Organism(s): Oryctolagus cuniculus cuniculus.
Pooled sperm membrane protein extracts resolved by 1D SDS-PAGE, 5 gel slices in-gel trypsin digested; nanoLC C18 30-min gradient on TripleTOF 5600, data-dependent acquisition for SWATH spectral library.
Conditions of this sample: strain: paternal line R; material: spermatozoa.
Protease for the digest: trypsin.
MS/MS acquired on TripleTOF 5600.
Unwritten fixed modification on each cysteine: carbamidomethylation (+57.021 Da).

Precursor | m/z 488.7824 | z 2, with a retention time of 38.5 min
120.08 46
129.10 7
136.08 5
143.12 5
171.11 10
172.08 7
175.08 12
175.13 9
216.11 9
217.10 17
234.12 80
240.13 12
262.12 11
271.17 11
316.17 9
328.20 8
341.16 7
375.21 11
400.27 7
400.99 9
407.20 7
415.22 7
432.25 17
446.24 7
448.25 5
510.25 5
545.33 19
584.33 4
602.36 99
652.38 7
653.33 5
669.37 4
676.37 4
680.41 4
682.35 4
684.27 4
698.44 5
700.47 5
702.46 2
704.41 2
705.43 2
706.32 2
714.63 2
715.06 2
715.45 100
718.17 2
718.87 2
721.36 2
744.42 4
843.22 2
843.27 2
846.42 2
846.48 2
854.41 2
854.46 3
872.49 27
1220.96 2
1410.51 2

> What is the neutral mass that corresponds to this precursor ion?
Take the m/z, subtract 1.00728, multiply what remains by 2, and you get 975.550 Da.

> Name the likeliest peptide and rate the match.
NFLGLSGIR
Chance of being right: 0.95
Alternative assignments: nothing close

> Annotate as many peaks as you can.
432.25 is y(4); 545.33 is y(5); 602.36 is y(6); 715.45 is y(7); 262.12 is b(2); 375.21 is b(3); 271.17 is y(2)-NH3; 415.22 is y(4)-NH3; 234.12 is a(2); 171.11 is internal LG; 120.08 is Imm-F